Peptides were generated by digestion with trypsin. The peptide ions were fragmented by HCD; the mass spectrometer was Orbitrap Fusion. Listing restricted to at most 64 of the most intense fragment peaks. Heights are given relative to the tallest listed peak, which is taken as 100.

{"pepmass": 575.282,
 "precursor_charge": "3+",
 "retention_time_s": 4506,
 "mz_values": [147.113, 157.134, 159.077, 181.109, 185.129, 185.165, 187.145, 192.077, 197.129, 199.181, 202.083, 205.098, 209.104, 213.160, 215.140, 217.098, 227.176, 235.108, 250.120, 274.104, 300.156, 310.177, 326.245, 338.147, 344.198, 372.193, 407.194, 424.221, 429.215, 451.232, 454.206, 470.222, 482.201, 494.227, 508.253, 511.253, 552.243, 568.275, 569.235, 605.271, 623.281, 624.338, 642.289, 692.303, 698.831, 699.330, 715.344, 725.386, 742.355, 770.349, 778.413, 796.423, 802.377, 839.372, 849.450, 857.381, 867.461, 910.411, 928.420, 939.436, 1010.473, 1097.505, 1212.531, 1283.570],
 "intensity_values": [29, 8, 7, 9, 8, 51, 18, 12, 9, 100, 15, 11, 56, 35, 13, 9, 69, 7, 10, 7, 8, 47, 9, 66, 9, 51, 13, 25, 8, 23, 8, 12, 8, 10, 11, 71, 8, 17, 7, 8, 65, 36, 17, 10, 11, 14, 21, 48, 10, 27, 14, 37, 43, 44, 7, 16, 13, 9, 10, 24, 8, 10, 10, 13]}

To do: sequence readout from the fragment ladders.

The neutral mass is 1722.824 Da for the 3+ precursor at m/z 575.282.

Reading the y ions from the C-terminus, with water plus a proton (19.018) as the start:
y1 147.113: +128.095 = K
y2 310.177: +163.064 = Y
y3 424.221: +114.044 = N
y4 511.253: +87.032 = S
y5 624.338: +113.085 = L/I
y6 725.386: +101.048 = T
y7 796.423: +71.037 = A
y8 867.461: +71.038 = A
Between the last y ion and the whole peptide (MH+): 856.37 = an unassigned stretch

For the b series, read from the N-terminus and start from a proton (1.007):
b2 209.104: +208.097 = a gap that could be A + H
b3 338.147: +129.043 = E
b4 451.232: +113.085 = L/I
b5 508.253: +57.021 = G
b6 623.281: +115.028 = D
b7 770.349: +147.068 = F
b8 857.381: +87.032 = S
b9 928.420: +71.039 = A

Reading, N- to C-terminus: <208.097>ELGDFSAATLSNYK (unresolved stretches are given as masses). Leu and Ile weigh the same, so both are written L.

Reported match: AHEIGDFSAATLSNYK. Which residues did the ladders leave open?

208.097: AH, 208.096 by calculation
Calculated mass 1722.821 Da; observed 1722.824 Da.

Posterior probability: 99%
Interpreted peaks: 147.11: y1 | 310.18: y2 | 424.22: y3 | 511.25: y4 | 624.34: y5 | 725.39: y6 | 796.42: y7 | 867.46: y8 | 209.10: b2 | 338.15: b3 | 451.23: b4 | 508.25: b5 | 623.28: b6 | 770.35: b7 | 857.38: b8 | 928.42: b9 | 407.19: y3-NH3 | 494.23: y4-NH3 | 778.41: y7-H2O | 849.45: y8-H2O | 605.27: b6-H2O | 839.37: b8-H2O | 910.41: b9-H2O | 698.83: b14-H2O++ | 699.33: b14-NH3++ | 181.11: a2 | 742.36: a7 | 159.08: SA internal | 187.15: TL-CO internal | 197.13: TL-H2O internal | 202.08: SN internal | 215.14: TL internal | 217.10: FS-H2O internal | 235.11: FS internal | 300.16: EIG internal